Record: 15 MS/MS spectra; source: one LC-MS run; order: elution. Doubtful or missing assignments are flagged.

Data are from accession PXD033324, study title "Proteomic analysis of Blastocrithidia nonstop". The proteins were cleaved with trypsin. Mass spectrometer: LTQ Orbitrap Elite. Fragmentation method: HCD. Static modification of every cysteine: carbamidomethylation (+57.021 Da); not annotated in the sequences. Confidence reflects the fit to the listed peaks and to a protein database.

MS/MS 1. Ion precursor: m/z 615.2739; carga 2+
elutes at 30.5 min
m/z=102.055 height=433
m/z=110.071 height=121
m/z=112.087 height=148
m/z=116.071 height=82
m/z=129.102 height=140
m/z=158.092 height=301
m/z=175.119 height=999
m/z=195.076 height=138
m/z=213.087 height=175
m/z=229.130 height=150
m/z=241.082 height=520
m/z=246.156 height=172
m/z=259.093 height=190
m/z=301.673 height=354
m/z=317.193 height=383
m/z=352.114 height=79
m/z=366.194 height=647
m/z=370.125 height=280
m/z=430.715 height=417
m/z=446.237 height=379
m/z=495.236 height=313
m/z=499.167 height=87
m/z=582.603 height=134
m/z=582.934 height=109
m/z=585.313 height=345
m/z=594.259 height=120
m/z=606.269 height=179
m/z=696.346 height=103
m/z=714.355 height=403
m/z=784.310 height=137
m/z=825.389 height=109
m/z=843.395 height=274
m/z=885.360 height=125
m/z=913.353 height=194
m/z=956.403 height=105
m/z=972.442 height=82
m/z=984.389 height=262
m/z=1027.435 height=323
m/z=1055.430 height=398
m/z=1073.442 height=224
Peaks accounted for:
- 175.119: y1
- 246.156: y2
- 317.193: y3
- 446.237: y4
- 430.715: y7++
- 495.236: y8++
- 241.082: b2
- 370.125: b3
- 784.310: b6
- 913.353: b7
- 984.389: b8
- 1055.430: b9
- 158.092: y1-NH3
- 229.130: y2-NH3
- 843.395: y7-NH3
- 972.442: y8-NH3
- 352.114: b3-H2O
- 213.087: a2
- 885.360: a7
- 956.403: a8
- 1027.435: a9
- 606.269: prec-H2O++
- 259.093: internal-EE
- 102.055: immonium E
- 112.087: immonium R-NH3
Proposed sequence: (-17.03)-QEEREEEAAR - 0.55 / (-17.03)-QEREEEEAAR - 0.15

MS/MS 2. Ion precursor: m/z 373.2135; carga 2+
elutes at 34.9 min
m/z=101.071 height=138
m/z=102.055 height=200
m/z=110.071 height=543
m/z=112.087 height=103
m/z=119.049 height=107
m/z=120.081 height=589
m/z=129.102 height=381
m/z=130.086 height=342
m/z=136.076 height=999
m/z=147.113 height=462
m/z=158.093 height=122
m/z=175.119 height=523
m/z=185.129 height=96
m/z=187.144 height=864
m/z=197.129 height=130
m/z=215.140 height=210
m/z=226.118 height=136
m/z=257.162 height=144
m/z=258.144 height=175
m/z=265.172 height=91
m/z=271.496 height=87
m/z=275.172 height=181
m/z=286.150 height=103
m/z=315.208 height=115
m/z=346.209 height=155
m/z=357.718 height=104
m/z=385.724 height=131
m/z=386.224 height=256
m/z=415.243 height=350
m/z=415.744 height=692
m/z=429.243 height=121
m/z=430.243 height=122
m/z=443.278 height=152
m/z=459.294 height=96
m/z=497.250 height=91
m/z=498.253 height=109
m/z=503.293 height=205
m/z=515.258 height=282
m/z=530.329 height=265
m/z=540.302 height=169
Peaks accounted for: nothing assigned
Proposed sequence: unidentified

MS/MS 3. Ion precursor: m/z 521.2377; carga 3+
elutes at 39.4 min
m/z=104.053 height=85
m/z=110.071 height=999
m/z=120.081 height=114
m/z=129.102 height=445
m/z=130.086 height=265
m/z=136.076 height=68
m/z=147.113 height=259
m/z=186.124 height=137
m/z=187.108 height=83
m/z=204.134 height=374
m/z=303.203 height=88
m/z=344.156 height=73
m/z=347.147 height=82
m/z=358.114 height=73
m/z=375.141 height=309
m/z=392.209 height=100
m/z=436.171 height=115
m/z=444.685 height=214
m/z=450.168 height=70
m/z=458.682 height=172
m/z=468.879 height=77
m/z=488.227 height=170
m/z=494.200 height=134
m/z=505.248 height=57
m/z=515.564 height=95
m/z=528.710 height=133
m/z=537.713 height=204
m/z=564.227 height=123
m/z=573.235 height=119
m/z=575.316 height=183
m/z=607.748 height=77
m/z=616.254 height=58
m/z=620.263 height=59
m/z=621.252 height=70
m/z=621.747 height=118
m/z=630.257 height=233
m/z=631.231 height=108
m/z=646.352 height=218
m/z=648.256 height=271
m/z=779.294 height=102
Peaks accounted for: nothing assigned
Proposed sequence: no peptide assigned

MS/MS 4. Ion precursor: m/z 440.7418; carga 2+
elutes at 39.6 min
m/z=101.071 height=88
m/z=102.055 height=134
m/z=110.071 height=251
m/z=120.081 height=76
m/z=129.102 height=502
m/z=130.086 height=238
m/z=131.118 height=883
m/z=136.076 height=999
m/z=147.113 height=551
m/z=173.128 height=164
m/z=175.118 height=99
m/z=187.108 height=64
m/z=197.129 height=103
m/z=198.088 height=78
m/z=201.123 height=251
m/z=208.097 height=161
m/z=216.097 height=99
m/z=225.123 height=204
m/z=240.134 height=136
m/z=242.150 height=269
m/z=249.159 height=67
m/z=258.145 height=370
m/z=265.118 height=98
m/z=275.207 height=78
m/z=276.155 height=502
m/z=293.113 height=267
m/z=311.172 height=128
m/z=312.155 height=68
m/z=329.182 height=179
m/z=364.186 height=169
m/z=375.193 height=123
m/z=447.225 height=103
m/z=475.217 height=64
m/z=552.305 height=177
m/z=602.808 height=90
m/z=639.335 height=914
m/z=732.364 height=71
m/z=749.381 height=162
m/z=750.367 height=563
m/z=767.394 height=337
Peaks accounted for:
- 147.113: y1
- 276.155: y2
- 552.305: y4
- 639.335: y5
- 767.394: y6
- 242.150: b2
- 329.182: b3
- 129.102: y1-H2O
- 130.086: y1-NH3
- 258.145: y2-H2O
- 749.381: y6-H2O
- 750.367: y6-NH3
- 375.193: y6-H2O++
- 225.123: b2-NH3
- 311.172: b3-H2O
- 312.155: b3-NH3
- 173.128: internal-SL-CO
- 198.088: internal-QS-H2O
- 201.123: internal-SL
- 216.097: internal-QS
- 265.118: internal-YE-CO
- 293.113: internal-YE
- 364.186: internal-SLY
- 101.071: immonium Q
- 102.055: immonium E
- 136.076: immonium Y
Proposed sequence: LQSLYEK - 0.80

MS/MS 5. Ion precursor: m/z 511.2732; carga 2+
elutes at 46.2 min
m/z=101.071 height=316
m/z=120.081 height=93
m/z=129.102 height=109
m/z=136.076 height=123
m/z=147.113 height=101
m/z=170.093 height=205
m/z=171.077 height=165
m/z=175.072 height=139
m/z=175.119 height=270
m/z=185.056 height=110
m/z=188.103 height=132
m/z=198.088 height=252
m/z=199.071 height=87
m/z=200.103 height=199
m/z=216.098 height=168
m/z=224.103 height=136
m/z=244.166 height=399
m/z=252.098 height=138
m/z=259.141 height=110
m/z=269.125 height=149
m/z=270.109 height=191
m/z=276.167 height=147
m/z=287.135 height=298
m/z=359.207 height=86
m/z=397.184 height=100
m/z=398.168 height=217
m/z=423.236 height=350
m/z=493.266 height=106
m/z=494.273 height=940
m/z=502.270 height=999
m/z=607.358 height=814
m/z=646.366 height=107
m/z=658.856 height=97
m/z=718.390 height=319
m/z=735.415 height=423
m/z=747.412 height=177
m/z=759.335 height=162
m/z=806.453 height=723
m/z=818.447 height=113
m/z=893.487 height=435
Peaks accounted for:
- 175.119: y1
- 276.167: y2
- 423.236: y3
- 494.273: y4
- 607.358: y5
- 735.415: y6
- 806.453: y7
- 893.487: y8
- 216.098: b2
- 287.135: b3
- 718.390: y6-NH3
- 359.207: y6-H2O++
- 198.088: b2-H2O
- 199.071: b2-NH3
- 269.125: b3-H2O
- 270.109: b3-NH3
- 397.184: b4-H2O
- 398.168: b4-NH3
- 101.071: a1
- 188.103: a2
- 259.141: a3
- 502.270: prec-H2O++
- 200.103: internal-AQ
- 120.081: immonium F
Proposed sequence: QSAQLAFTR - 0.99
Bond coverage: 8 of 8

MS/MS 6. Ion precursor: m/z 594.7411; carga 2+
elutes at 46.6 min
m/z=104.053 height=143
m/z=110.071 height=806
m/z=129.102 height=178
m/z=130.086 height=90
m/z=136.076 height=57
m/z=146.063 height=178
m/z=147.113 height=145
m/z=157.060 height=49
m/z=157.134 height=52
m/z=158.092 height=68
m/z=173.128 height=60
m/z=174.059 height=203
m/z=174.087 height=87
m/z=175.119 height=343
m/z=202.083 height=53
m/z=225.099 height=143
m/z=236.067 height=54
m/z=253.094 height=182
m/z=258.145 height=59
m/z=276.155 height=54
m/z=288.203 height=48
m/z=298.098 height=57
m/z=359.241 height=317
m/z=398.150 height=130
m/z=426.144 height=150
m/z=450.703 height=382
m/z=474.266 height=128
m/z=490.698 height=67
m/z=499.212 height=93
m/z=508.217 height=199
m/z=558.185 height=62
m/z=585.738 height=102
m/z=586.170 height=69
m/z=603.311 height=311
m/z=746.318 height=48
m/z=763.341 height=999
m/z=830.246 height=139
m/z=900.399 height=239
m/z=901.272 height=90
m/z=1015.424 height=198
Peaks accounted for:
- 175.119: y1
- 288.203: y2
- 359.241: y3
- 474.266: y4
- 1015.424: y8
- 508.217: y8++
- 174.059: b1
- 830.246: b6
- 158.092: y1-NH3
- 499.212: y8-H2O++
- 146.063: a1
- 585.738: prec-H2O++
- 298.098: internal-HC
- 104.053: immonium M
- 110.071: immonium H
Proposed sequence: (+42.01)-MEHCDDALR - 0.75

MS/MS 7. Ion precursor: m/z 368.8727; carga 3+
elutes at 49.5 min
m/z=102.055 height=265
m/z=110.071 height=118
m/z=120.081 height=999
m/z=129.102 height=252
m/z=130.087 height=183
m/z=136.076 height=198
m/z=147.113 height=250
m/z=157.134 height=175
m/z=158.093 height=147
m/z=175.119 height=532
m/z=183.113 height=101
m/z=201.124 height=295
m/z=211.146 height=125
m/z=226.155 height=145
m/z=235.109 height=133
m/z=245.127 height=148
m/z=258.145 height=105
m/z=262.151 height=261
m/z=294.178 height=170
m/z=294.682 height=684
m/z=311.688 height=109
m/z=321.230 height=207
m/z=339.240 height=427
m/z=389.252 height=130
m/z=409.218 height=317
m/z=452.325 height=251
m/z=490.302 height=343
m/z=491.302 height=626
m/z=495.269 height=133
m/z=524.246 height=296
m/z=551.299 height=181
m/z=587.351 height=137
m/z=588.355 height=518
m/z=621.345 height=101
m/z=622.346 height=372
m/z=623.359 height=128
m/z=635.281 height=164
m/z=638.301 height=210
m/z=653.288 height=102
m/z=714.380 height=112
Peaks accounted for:
- 175.119: y1
- 262.151: y2
- 409.218: y3
- 524.246: y4
- 653.288: y5
- 226.155: b2
- 339.240: b3
- 452.325: b4
- 158.093: y1-NH3
- 245.127: y2-NH3
- 635.281: y5-H2O
- 321.230: b3-H2O
- 102.055: immonium E
- 120.081: immonium F
Proposed sequence: KPIIEDFSR - 0.98
Bond coverage: 7 of 8

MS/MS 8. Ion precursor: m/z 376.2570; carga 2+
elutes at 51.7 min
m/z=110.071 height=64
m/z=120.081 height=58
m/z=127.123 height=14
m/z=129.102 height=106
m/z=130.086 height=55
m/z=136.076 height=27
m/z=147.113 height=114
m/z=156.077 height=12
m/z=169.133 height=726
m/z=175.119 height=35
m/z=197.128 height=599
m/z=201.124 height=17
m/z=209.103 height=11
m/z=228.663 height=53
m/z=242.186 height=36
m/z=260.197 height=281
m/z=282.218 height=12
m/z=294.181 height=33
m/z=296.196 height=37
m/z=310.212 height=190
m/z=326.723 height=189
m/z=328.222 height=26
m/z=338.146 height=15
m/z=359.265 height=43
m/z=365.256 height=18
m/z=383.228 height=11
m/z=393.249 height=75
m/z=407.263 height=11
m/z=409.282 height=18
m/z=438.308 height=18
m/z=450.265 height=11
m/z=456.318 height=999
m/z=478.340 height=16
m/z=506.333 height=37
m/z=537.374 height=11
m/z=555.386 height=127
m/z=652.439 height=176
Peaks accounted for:
- 147.113: y1
- 260.197: y2
- 359.265: y3
- 456.318: y4
- 228.663: y4++
- 555.386: y5
- 652.439: y6
- 326.723: y6++
- 197.128: b2
- 296.196: b3
- 393.249: b4
- 129.102: y1-H2O
- 130.086: y1-NH3
- 242.186: y2-H2O
- 438.308: y4-H2O
- 169.133: a2
- 365.256: a4
- 294.181: internal-PVP
- 310.212: internal-PVL
- 409.282: internal-VPVL
- 506.333: internal-PVPVL
Proposed sequence: VPVPVLK - 0.90
Bond coverage: 6 of 6

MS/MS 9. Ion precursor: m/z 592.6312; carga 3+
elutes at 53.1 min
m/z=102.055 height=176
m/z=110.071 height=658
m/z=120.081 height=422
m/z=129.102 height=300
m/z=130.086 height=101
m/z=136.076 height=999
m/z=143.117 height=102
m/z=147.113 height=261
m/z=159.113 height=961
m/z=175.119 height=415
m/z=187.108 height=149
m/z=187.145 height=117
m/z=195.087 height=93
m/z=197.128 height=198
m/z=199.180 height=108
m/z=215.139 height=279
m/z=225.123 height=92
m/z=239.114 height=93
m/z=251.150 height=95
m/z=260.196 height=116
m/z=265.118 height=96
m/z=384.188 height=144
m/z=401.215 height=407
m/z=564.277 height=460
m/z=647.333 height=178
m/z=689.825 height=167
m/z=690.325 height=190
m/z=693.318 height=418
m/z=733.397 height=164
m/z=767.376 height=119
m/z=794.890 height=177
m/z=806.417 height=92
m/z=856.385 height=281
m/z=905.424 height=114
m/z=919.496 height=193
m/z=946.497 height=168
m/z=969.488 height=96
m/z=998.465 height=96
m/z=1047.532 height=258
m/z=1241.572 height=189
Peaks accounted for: nothing assigned
Proposed sequence: not identified

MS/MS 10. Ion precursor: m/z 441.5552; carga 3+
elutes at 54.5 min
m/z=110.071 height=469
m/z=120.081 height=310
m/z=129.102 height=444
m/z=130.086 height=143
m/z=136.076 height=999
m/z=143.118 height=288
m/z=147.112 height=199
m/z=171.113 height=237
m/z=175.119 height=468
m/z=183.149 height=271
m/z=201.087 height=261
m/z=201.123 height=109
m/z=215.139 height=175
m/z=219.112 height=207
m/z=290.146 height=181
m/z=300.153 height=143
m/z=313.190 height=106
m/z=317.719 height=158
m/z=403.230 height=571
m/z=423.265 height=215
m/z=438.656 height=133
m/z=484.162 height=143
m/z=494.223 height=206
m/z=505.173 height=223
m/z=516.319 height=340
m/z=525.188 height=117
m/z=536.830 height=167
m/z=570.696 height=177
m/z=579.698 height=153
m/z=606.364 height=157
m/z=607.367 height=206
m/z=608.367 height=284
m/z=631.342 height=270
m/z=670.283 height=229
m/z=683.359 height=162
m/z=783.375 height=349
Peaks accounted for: nothing assigned
Proposed sequence: no peptide assigned

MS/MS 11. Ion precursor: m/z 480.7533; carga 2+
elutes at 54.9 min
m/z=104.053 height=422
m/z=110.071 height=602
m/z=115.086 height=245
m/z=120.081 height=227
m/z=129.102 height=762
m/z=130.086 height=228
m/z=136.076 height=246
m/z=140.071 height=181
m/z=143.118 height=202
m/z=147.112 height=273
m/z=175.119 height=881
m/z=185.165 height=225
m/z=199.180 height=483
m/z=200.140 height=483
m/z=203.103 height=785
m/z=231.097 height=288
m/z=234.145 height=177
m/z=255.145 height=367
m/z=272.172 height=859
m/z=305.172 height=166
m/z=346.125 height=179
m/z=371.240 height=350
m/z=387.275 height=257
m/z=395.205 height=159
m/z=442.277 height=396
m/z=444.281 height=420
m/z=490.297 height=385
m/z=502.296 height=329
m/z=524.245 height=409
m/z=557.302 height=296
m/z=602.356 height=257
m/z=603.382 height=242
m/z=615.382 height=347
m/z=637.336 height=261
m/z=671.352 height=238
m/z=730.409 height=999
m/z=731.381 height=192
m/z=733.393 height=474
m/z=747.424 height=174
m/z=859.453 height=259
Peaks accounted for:
- 175.119: y1
- 387.275: y3
- 502.296: y4
- 615.382: y5
- 730.409: y6
- 859.453: y7
- 231.097: b2
- 346.125: b3
- 203.103: a2
Proposed sequence: TEDLDVLR - 0.95
Bond coverage: 6 of 7

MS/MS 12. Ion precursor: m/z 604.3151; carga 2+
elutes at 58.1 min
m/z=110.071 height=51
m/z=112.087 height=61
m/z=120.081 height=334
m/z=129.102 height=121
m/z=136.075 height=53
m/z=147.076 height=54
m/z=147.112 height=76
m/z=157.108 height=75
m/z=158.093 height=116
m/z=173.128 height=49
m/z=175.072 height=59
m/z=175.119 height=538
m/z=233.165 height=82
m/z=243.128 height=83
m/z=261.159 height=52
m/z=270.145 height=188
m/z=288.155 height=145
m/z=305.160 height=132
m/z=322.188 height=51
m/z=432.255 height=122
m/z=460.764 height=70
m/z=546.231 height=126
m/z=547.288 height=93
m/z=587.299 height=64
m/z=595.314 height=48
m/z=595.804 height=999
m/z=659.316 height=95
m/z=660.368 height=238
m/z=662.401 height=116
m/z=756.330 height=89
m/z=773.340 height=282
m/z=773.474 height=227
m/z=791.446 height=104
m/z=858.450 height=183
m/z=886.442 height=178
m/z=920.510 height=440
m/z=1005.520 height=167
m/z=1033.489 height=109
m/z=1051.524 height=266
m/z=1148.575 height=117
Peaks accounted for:
- 175.119: y1
- 322.188: y2
- 662.401: y5
- 791.446: y6
- 1051.524: y8
- 546.231: b4
- 659.316: b5
- 886.442: b7
- 157.108: y1-H2O
- 158.093: y1-NH3
- 305.160: y2-NH3
- 756.330: b6-NH3
- 858.450: a7
- 595.314: prec-H2O++
- 595.804: prec-NH3++
- 233.165: internal-IF-CO
- 261.159: internal-IF
- 112.087: immonium R-NH3
- 120.081: immonium F
Proposed sequence: RMEELNIFR - 0.95
Bond coverage: 6 of 8

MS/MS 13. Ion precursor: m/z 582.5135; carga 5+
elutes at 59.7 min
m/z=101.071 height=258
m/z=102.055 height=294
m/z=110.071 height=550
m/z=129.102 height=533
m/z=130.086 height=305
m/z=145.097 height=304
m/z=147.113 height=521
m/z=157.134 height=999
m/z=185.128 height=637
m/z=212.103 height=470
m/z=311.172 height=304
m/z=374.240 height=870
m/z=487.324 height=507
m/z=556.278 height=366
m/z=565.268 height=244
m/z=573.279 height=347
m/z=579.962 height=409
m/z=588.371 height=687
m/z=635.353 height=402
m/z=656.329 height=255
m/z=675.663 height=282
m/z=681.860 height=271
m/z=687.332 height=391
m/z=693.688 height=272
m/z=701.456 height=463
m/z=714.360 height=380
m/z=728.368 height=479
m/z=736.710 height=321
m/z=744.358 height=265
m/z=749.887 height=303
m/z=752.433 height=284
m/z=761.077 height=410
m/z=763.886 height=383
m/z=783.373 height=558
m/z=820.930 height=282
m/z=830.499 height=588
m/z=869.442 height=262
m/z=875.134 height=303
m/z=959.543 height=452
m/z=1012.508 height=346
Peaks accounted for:
- 147.113: y1
- 374.240: y4
- 487.324: y5
- 588.371: y6
- 701.456: y7
- 830.499: y8
- 959.543: y9
- 635.353: y12++
- 761.077: y20+++
- 875.134: y23+++
- 185.128: b2
- 693.688: b18+++
- 736.710: b19+++
- 129.102: y1-H2O
- 130.086: y1-NH3
- 157.134: a2
- 212.103: internal-PN
- 311.172: internal-PNV
- 101.071: immonium Q
- 102.055: immonium E
- 110.071: immonium H
Proposed sequence: LATDQVHVHRPTFHPNVEELTLGGIK - 0.90
Bond coverage: 11 of 25

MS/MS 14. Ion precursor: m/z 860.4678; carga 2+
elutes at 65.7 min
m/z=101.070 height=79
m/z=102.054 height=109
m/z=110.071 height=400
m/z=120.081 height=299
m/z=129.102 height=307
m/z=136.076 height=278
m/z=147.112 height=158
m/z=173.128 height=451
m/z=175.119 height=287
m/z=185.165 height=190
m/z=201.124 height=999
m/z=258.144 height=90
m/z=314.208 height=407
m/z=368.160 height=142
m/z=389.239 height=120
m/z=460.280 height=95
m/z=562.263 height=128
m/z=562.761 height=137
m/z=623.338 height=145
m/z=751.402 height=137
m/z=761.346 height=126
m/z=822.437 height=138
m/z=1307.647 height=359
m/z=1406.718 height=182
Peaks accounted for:
- 147.112: y1
- 389.239: y3
- 460.280: y4
- 623.338: y5
- 751.402: y6
- 822.437: y7
- 1307.647: y13
- 1406.718: y14
- 201.124: b2
- 314.208: b3
- 129.102: y1-H2O
- 258.144: y2-H2O
- 173.128: a2
- 101.070: immonium Q
- 102.054: immonium E
- 136.076: immonium Y
Proposed sequence: TVLVSGAGNVAQYAIEK - 0.99
Bond coverage: 9 of 16

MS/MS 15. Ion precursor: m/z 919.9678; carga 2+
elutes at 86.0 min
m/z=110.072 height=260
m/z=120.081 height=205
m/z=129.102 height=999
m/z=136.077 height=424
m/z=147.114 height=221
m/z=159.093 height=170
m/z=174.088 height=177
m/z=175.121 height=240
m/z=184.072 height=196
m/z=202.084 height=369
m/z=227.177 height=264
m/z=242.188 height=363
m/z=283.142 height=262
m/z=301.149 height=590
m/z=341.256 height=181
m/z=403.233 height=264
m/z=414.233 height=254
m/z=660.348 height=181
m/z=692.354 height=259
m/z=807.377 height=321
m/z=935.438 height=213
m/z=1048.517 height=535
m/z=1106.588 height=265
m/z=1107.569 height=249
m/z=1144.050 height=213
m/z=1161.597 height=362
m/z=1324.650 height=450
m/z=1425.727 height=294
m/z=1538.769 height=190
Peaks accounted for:
- 147.114: y1
- 403.233: y4
- 692.354: y7
- 807.377: y8
- 935.438: y9
- 1048.517: y10
- 1161.597: y11
- 1324.650: y12
- 1425.727: y13
- 1538.769: y14
- 202.084: b2
- 301.149: b3
- 414.233: b4
- 129.102: y1-H2O
- 184.072: b2-H2O
- 283.142: b3-H2O
- 660.348: b6-H2O
- 174.088: a2
- 227.177: internal-LL
- 136.077: immonium Y
Proposed sequence: NSVLTYLLQDSMAGQAK - 0.99
Bond coverage: 11 of 16